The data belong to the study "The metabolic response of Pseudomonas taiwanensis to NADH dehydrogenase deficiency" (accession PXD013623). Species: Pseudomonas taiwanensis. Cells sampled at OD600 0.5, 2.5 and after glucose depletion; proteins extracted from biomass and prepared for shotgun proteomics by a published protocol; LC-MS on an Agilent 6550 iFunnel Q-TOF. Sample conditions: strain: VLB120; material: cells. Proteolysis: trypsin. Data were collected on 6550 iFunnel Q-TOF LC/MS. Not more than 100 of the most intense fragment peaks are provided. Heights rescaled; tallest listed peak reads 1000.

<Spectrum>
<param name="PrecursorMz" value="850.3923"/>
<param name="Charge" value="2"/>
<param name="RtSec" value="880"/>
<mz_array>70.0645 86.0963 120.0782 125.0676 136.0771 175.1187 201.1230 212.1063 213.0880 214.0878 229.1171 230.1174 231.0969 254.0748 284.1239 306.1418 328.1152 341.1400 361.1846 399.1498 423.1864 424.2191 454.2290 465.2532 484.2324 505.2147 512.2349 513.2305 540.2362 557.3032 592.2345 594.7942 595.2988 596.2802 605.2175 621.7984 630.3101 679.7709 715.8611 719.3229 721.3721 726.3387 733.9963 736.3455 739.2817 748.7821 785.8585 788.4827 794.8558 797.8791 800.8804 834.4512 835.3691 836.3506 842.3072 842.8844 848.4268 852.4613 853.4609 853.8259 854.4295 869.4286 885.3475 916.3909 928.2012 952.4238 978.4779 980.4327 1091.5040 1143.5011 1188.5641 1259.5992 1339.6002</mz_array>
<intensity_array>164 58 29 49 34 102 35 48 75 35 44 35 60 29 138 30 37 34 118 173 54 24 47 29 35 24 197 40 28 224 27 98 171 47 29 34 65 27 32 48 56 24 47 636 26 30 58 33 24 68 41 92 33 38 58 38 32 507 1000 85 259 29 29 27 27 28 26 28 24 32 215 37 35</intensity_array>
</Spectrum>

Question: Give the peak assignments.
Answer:
ion	m/z
y1 +R	175.12
y3 +GE	361.18
y5 +PV	557.30
y7 +QY	848.43
y9 +NE	1091.50
y10 +P	1188.56
y11 +A	1259.60
y11^2	630.31
y13^2 +PD	736.35
b2 +ID	229.12
b5 +PDA	512.23
b9	980.43
b10 +Y	1143.50
b12 +PV	1339.60
y11-NH3^2	621.80
b4-H2O	423.19
a2	201.12
PDA internal	284.12
DPD internal	328.12
DPDA internal	399.15
P immonium	70.06
L/I immonium	86.10
Y immonium	136.08

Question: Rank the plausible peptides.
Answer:
1. IDPDAPNEQYPVGER, 0.99

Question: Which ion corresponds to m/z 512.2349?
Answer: The peak at m/z 512.2349 is assigned to b5, which represents the first 5 residues (IDPDA), charge 1+.

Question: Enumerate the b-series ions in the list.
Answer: b2, b5, b9, b10 and b12.

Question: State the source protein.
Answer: NADH-quinone oxidoreductase subunit B (nuoB, A0ABR6V0Z1), residues 8 to 22.